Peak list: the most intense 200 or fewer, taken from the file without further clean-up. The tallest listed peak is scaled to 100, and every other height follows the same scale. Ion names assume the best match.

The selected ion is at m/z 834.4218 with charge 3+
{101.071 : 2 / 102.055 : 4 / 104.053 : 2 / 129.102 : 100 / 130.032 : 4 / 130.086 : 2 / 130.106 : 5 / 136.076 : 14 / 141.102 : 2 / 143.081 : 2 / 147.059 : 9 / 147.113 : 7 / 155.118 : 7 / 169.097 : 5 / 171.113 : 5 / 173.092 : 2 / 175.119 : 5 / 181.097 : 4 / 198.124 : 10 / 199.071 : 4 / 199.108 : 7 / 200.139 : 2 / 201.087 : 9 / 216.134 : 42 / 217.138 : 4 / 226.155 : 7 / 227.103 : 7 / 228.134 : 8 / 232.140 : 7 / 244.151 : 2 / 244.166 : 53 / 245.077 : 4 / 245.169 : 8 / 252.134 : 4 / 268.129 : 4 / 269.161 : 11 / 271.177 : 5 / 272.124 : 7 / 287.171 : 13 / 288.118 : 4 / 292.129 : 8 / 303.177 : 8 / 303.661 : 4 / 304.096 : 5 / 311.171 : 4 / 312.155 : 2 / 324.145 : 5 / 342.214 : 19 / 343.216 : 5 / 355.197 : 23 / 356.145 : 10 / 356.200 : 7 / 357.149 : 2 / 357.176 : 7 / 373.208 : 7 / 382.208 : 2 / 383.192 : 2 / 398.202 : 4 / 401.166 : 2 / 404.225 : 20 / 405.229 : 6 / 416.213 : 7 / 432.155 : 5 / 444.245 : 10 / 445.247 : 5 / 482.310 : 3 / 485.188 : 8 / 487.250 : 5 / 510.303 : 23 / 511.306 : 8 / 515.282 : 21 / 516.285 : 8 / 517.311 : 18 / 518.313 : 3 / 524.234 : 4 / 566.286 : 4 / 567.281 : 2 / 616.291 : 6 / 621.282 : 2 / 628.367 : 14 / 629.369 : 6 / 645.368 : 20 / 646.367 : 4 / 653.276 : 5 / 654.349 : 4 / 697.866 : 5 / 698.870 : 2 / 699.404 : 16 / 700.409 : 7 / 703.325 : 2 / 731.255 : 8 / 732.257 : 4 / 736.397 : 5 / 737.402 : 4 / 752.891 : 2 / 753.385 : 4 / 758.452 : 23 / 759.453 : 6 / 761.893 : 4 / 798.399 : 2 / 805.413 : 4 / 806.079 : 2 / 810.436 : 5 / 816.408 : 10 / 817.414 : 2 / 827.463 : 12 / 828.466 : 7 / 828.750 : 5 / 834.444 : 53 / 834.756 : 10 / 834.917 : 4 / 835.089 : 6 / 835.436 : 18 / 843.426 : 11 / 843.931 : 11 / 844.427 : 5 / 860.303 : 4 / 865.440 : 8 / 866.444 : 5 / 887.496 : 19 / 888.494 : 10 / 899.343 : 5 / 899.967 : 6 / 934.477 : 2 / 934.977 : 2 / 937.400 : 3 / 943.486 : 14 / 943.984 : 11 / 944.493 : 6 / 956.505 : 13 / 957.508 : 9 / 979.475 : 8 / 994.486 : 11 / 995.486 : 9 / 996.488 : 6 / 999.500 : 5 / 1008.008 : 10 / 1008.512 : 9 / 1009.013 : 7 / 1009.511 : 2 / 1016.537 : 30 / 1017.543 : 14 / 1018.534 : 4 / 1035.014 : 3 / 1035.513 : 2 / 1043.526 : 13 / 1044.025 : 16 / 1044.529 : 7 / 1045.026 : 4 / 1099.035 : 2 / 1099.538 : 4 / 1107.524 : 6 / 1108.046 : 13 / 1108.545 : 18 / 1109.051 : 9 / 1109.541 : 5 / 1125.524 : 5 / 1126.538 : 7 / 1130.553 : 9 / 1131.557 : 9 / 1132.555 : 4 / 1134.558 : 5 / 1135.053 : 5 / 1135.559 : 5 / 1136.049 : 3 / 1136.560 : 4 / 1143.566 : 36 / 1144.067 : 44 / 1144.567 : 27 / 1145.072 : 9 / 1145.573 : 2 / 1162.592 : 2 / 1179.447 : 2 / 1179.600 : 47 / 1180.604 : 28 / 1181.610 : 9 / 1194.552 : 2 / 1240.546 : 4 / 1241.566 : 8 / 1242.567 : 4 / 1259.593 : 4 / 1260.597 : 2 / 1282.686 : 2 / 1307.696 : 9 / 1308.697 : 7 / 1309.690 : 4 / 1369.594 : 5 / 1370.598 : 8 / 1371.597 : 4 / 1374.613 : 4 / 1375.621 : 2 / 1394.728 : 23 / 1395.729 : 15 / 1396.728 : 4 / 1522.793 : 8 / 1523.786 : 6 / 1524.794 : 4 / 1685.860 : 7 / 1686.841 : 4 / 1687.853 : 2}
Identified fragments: 175.119 y1 +R | 232.140 y2 +G | 303.177 y3 +A | 404.225 y4 +T | 517.311 y5 +I | 645.368 y6 +Q | 758.452 y7 +L | 887.496 y8 +E | 1016.537 y9 +E | 1179.600 y10 +Y | 1307.696 y11 +K | 654.349 y11²⁺ | 1394.728 y12 +S | 697.866 y12²⁺ | 1522.793 y13 +Q | 761.893 y13²⁺ | 1685.860 y14 +Y | 843.426 y14²⁺ | 899.967 y15²⁺ +L | 943.486 y16²⁺ +S | 1008.008 y17²⁺ +E | 1043.526 y18²⁺ +A | 1108.046 y19²⁺ +E | 1143.566 y20²⁺ +A | 805.413 y21³⁺ +K | 216.134 b2 +SK | 287.171 b3 +A | 416.213 b4 +E | 487.250 b5 +A | 616.291 b6 +E | 703.325 b7 +S | 816.408 b8 +L | 979.475 b9 +Y | 1107.524 b10 +Q | 752.891 y13-H2O²⁺ | 753.385 y13-NH3²⁺ | 934.477 y16-H2O²⁺ | 1035.014 y18-NH3²⁺ | 1099.035 y19-H2O²⁺ | 1099.538 y19-NH3²⁺ | 1134.558 y20-H2O²⁺ | 198.124 b2-H2O | 199.108 b2-NH3 | 269.161 b3-H2O | 398.202 b4-H2O | 798.399 b8-H2O | 828.750 p-NH3³⁺ | 173.092 int TA | 200.139 int KA | 201.087 int AE | 272.124 int AEA | 288.118 int AES | 292.129 int YQ | 401.166 int AEAE | 101.071 imm(Q) | 102.055 imm(E) | 136.076 imm(Y) | 217.138 b2 iso1 | 405.229 y4 iso1 | 518.313 y5 iso1 | 646.367 y6 iso1 | 759.453 y7 iso1 | 817.414 b8 iso1 | 843.931 y14²⁺ iso1 | 844.427 y14²⁺ iso2 | 888.494 y8 iso1 | 934.977 y16-H2O²⁺ iso1 | 943.984 y16²⁺ iso1 | 944.493 y16²⁺ iso2 | 1008.512 y17²⁺ iso1 | 1009.013 y17²⁺ iso2 | 1009.511 y17²⁺ iso3 | 1017.543 y9 iso1 | 1035.513 y18-NH3²⁺ iso1 | 1044.025 y18²⁺ iso1 | 1044.529 y18²⁺ iso2 | 1045.026 y18²⁺ iso3 | 1108.545 y19²⁺ iso1 | 1109.051 y19²⁺ iso2 | 1135.053 y20-H2O²⁺ iso1 | 1135.559 y20-H2O²⁺ iso2 | 1144.067 y20²⁺ iso1 | 1144.567 y20²⁺ iso2 | 1145.072 y20²⁺ iso3 | 1180.604 y10 iso1 | 1181.610 y10 iso2 | 1308.697 y11 iso1 | 1309.690 y11 iso2 | 1395.729 y12 iso1 | 1396.728 y12 iso2 | 1523.786 y13 iso1 | 1524.794 y13 iso2
Assignment: SKAEAESLYQSKYEELQITAGR
Reliability: confident
Other possibilities: none close
Mods: none | Monoisotopic mass: 2500.2445 Da | Error: -0.4 ppm | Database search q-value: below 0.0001 | Protein's organism: Homo sapiens | Precursor neutral mass: 2500.244 Da | Residues whose order the peaks leave open: none

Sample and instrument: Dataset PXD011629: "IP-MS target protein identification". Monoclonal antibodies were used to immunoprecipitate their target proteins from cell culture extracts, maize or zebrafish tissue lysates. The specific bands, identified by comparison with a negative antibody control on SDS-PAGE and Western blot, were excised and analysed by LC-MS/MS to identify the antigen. Conditions of this sample: material: SDS-PAGE gel band of immunoprecipitate; treatment: immunoprecipitation with monoclonal antibody; extract: antibody pull-down, in-gel digest. Proteolysis: trypsin. Spectra were acquired by HCD fragmentation.